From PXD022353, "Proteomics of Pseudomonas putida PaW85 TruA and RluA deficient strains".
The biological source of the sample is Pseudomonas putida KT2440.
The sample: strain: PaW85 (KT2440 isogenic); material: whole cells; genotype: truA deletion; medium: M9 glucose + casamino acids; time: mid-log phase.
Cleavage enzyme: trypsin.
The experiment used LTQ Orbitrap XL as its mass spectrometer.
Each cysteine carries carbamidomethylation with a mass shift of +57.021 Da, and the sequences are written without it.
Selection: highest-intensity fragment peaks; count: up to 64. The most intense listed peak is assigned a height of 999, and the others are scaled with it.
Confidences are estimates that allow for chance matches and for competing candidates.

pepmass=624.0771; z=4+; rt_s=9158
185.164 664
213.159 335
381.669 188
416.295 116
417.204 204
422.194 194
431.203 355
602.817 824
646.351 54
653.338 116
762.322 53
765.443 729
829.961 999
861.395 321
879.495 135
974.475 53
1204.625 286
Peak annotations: 185.164 -> int(VL-CO), 213.159 -> int(VL), 381.669 -> b6^2, 416.295 -> y3, 422.194 -> b3, 431.203 -> b7^2, 602.817 -> y10^2, 653.338 -> y11^2, 762.322 -> b6, 861.395 -> b7, 974.475 -> b8, 1204.625 -> y10
ID: FHHPENVLITTPANYVEDLRK
ID confidence: 0.90
Modifications: none | Chemical formula: C113H173N31O33 | Share of listed intensity explained: 62% | Backbone bonds with an ion: 7 of 20 | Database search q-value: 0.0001 | Species: Pseudomonas putida | Measured neutral mass: 2492.279 Da